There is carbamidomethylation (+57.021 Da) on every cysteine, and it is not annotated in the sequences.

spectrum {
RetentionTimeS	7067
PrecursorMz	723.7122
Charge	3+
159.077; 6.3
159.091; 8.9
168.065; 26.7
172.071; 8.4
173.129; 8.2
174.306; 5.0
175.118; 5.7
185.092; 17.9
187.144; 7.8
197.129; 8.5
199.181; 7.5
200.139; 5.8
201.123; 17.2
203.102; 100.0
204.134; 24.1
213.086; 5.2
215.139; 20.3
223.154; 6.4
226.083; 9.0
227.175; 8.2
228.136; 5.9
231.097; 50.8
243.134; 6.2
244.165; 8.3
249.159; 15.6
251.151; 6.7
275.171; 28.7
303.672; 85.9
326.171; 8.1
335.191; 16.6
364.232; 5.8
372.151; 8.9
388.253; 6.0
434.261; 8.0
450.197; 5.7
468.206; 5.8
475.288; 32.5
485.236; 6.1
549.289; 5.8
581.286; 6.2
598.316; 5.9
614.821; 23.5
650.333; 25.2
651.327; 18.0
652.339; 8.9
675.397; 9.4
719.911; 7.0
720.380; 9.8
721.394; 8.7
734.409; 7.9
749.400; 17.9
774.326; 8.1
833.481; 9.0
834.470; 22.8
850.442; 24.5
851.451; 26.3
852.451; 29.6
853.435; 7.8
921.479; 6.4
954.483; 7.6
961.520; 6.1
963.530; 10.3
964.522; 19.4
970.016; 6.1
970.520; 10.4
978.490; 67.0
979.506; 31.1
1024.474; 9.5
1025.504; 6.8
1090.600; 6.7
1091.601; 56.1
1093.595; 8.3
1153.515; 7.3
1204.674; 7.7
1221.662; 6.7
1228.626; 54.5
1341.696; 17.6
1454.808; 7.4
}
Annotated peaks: a_2 203.10, y_2 204.13, b_2-H2O 213.09, b_2 231.10, y_3 275.17, internal-LIH 364.23, internal-ENGA 372.15, y_4 388.25, y_5 475.29, y_12++ 614.82, y_7 675.40, y_9 921.48, y_19-NH3++ 961.52, y_19++ 970.02, y_19++ isotope 970.52, y_10 978.49, y_12 1228.63, y_13 1341.70, y_14 1454.81
Proposed peptides:
- TENGAEILIHIGMDTVSLAGK - 99%
Mods: none
Molecular formula: C93H157N25O32S
Calculated monoisotopic mass: 2168.1147 Da
Bonds covered: 11 of 20
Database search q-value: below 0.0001
Measured neutral mass: 2168.115 Da
Likely also present: KLYDSILLSGILTVTDVSTK/3 at m/z 722.75, with y_3 335.19, y_4 434.26, y_5 549.29, y_6 650.33, y_7 749.40, y_9 963.53

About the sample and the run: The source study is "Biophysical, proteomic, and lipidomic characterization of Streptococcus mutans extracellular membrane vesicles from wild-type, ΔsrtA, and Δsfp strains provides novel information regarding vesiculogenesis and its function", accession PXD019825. Biological source: Streptococcus mutans serotype C. Experimental condition: material: cytoplasmic membrane; medium: Terleckyj defined medium; genotype: wild type. The digest was prepared with trypsin. Instrument for these spectra: Q Exactive HF.